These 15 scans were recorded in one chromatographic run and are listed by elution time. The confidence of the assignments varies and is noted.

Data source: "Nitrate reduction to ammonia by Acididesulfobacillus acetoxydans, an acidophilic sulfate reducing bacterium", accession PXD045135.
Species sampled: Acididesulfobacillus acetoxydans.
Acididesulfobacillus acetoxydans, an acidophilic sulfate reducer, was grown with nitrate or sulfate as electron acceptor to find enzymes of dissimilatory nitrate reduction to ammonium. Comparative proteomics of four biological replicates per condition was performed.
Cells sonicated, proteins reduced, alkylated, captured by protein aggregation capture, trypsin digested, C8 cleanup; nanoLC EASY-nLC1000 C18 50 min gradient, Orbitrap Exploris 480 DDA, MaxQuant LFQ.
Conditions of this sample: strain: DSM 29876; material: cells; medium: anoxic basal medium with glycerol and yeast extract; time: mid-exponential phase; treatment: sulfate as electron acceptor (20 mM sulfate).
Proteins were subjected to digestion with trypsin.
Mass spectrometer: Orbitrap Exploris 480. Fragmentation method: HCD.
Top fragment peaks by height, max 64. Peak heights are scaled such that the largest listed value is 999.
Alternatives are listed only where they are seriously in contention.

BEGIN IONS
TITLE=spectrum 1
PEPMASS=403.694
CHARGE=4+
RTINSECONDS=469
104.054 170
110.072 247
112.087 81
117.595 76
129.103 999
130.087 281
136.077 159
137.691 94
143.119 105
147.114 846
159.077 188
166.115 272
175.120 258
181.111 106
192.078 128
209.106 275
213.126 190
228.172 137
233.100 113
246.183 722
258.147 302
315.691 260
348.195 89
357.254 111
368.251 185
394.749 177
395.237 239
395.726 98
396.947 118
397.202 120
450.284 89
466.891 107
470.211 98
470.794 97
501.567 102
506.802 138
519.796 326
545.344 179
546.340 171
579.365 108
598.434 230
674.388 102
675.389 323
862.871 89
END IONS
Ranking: no peptide assigned

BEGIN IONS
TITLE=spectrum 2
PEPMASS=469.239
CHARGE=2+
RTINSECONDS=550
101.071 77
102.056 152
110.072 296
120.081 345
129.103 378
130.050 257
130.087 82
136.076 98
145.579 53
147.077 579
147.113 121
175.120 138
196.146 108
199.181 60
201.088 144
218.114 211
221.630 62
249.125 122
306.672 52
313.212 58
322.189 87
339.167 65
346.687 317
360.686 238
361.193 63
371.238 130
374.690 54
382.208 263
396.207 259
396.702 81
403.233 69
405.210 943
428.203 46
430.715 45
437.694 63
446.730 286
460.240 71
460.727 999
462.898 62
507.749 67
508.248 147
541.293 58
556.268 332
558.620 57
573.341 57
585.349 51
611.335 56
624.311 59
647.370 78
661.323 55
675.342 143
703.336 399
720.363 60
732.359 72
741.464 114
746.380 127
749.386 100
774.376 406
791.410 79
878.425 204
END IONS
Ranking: no reliable match

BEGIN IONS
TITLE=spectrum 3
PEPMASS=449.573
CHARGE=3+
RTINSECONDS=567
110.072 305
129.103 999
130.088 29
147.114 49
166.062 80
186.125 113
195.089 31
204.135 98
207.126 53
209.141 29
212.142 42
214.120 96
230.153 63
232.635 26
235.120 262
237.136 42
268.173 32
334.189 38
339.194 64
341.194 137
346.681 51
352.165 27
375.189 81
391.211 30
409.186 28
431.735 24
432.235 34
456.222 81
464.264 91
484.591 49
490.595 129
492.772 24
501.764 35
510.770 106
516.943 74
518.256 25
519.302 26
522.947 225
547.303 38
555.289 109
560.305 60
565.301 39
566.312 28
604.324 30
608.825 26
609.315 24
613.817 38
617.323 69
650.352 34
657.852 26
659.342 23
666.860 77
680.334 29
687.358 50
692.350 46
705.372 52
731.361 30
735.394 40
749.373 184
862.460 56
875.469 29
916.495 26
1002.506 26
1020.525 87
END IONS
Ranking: none found
Seems to contain ions of: TKPHVNVGTIGHVDHGK [z=4] - y1 147.114, y2 204.135, y3 341.194, y4 456.222, b4 464.264, y5 555.289, y6 692.350, y7 749.373, y10 1020.525

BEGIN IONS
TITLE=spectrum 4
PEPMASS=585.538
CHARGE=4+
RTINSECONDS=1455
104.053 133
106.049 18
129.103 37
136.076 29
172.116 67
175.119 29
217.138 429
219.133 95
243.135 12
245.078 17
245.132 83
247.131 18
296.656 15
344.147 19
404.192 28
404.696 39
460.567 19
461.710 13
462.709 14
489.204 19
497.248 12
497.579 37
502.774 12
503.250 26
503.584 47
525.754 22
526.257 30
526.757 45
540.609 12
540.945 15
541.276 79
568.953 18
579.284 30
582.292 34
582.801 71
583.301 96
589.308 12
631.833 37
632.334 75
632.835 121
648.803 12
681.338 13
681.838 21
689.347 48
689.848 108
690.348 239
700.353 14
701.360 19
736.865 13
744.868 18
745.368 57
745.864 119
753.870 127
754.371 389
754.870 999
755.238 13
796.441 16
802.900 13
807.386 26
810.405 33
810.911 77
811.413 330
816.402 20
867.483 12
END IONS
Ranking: unassigned

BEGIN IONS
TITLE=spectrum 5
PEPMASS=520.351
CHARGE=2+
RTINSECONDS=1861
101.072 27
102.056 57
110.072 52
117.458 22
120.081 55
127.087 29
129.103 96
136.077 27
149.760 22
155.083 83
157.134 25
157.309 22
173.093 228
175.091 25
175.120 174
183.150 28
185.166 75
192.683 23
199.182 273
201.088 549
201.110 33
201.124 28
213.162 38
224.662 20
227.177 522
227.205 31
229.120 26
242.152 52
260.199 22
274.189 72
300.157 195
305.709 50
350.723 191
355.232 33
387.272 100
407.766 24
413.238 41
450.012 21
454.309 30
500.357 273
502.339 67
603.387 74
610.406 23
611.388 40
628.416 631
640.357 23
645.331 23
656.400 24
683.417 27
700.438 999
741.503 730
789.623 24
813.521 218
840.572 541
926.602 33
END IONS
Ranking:
#1 ILIPTTLIR (prob. 0.95)
Taxon: Acididesulfobacillus acetoxydans
Peak labels:
700.438  y6
227.177  b2
199.182  a2
813.521  y7
350.723  y6^2
175.120  y1
603.387  y5
502.339  y4
926.602  y8
683.417  y6-NH3
Another precursor seems to contribute: AEVLQILVR [z=2] - b2 201.088, y2 274.189, b3 300.157, y3 387.272, b4 413.238, y4 500.357, y5 628.416, y6 741.503, y7 840.572

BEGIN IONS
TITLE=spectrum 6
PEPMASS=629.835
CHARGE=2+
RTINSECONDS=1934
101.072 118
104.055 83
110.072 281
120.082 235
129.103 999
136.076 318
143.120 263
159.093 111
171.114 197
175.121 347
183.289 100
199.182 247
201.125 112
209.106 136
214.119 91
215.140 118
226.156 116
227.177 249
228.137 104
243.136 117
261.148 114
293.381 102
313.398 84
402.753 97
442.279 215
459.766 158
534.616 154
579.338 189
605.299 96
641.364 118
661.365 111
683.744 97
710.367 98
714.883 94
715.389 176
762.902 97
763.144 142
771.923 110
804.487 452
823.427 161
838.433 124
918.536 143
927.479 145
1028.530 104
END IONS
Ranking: no reliable match

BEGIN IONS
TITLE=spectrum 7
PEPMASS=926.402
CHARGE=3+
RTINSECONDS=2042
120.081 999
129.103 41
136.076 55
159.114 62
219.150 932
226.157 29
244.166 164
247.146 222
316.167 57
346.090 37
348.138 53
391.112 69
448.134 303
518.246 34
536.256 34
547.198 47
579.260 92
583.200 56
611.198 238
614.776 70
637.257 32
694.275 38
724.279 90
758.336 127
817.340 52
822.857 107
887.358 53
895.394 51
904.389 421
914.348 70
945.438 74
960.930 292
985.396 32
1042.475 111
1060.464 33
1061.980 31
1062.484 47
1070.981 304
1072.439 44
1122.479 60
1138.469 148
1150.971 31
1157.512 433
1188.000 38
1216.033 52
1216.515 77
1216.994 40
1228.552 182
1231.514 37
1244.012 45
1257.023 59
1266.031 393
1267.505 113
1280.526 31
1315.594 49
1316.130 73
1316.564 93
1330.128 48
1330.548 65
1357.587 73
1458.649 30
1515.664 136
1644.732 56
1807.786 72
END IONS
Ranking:
#1 VIGIM[+15.9949]GFGEGEYEEEDFAPEEEER (prob. 0.30)
Peak labels:
120.081  imm. F
1330.548  y23-H2O^2
136.076  imm. Y
985.396  y16-NH3^2

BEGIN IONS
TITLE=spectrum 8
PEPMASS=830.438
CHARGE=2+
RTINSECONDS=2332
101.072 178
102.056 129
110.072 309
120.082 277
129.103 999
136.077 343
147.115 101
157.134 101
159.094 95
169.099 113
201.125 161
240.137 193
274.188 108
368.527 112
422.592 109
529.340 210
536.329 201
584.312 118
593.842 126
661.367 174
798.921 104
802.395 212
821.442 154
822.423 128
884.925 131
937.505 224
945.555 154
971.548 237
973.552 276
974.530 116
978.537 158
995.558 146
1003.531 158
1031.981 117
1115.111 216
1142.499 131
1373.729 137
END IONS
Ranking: unidentified

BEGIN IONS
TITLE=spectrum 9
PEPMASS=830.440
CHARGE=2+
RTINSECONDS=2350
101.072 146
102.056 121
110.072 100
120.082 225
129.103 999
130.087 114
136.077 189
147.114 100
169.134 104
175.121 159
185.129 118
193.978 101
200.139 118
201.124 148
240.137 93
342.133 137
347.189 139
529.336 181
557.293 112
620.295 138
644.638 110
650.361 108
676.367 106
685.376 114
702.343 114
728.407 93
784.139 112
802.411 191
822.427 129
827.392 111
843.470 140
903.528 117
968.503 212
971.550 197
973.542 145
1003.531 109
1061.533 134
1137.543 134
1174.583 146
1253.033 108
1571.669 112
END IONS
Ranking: no reliable match

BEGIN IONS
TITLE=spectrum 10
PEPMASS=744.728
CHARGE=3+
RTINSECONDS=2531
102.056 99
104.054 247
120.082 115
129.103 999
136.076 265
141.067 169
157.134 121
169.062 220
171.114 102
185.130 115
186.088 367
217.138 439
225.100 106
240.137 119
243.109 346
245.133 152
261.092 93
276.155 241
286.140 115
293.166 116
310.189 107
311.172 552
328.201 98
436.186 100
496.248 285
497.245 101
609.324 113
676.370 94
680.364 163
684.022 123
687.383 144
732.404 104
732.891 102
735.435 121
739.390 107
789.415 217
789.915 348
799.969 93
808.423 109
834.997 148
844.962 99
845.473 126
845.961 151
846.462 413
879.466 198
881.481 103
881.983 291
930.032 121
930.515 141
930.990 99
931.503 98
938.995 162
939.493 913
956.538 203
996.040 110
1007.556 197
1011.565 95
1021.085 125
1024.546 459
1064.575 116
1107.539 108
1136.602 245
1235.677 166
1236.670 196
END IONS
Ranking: unidentified

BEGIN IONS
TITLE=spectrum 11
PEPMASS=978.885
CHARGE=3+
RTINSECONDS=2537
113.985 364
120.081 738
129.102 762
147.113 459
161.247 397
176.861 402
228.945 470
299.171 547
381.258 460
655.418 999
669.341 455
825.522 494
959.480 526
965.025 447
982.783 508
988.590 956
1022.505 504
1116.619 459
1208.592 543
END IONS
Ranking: unassigned

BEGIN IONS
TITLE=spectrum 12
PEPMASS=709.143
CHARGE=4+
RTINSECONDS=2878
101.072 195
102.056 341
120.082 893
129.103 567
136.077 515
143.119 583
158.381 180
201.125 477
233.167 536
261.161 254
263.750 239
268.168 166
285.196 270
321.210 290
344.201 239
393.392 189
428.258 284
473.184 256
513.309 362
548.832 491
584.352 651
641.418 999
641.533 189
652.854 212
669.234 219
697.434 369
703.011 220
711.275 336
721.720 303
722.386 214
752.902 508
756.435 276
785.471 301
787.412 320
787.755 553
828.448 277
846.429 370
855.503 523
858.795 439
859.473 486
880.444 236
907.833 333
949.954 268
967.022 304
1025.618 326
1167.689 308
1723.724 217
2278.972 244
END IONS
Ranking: no confident match

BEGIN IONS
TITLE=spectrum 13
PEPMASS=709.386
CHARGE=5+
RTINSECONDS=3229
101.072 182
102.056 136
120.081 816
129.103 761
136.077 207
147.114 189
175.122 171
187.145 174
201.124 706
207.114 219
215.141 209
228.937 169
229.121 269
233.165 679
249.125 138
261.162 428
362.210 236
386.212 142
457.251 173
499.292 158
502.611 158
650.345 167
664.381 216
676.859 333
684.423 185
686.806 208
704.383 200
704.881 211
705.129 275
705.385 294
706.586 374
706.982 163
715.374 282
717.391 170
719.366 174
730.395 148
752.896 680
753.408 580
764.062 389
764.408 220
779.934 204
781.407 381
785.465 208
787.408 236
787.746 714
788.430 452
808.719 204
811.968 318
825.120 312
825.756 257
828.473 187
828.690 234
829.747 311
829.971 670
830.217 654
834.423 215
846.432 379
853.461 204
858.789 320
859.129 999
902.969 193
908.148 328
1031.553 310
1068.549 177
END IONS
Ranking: unknown

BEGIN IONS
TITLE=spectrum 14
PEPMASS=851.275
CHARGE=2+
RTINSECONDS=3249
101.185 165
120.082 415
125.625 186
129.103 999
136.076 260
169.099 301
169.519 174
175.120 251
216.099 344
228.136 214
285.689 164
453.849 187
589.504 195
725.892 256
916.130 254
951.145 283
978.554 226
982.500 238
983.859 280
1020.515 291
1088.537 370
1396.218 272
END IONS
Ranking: none found

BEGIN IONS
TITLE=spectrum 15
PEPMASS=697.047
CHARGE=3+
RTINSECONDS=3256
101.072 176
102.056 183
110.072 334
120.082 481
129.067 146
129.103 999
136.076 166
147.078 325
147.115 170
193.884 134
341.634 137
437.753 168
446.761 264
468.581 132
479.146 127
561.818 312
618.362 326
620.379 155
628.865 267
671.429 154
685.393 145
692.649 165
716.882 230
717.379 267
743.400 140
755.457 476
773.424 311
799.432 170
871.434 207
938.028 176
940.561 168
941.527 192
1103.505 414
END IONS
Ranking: unknown